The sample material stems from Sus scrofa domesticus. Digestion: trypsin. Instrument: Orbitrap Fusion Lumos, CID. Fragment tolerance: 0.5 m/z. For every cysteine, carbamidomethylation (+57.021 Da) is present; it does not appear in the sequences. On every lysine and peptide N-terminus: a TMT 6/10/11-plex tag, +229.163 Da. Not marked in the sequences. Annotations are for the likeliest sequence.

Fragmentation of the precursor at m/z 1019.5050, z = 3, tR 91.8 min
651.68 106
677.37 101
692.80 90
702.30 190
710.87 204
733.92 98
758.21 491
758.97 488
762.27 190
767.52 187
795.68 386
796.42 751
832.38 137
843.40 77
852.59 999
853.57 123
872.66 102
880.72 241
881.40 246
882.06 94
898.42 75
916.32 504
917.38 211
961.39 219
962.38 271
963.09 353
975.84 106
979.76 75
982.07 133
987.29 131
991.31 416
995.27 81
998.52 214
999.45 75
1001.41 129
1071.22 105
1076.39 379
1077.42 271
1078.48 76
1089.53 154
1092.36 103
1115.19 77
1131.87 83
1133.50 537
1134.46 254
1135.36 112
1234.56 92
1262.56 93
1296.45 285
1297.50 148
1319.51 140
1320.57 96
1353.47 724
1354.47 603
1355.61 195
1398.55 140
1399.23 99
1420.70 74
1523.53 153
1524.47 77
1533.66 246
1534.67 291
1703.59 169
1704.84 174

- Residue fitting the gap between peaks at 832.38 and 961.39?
  Gap: 129.01 | Match: glutamate (E) | Residue mass: 129.04

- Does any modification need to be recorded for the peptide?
  None to report.

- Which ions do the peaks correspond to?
  916.32 is y(8); 1076.39 is y(9) +C; 1133.50 is y(10) +G; 1296.45 is y(11) +Y; 1353.47 is y(12) +G; 677.37 is y(12)(2+); 733.92 is y(13)(2+) +I; 1523.53 is y(14) +G; 762.27 is y(14)(2+); 832.38 is b(5); 961.39 is b(6) +E; 1089.53 is b(7) +Q; 1319.51 is b(9) +TE; 1420.70 is b(10) +T; 1533.66 is b(11) +L; 795.68 is b(12)(2+) +G; 852.59 is b(13)(2+) +I; 880.72 is b(14)(2+) +G; 962.38 is b(15)(2+) +Y; 991.31 is b(16)(2+) +G; 1071.22 is b(17)(2+) +C; 1398.55 is b(23)(2+); 898.42 is y(8)-H2O; 843.40 is b(13)-H2O(2+); 982.07 is b(16)-H2O(2+); 917.38 is y(8) M+1; 1077.42 is y(9) M+1; 1134.46 is y(10) M+1; 1297.50 is y(11) M+1; 1320.57 is b(9) M+1; 1354.47 is y(12) M+1; 1524.47 is y(14) M+1; 1534.67 is b(11) M+1

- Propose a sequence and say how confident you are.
  #1 DFNLLEQTETLGIGYGCPEDSLISR (99%)

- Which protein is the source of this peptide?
  Laminin subunit alpha-4 (A0A4X1V4N3), residues 1212 to 1236 (not unique: other genes encoding it, 24).

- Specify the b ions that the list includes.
  b5, b6, b7, b9, b10, b11, b12, b13, b14, b15, b16, b17 and b23.

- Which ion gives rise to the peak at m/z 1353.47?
  For m/z 1353.47, the assignment is y(12): the last 12 residues (GYGCPEDSLISR), charge 1+.

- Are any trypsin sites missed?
  No missed sites.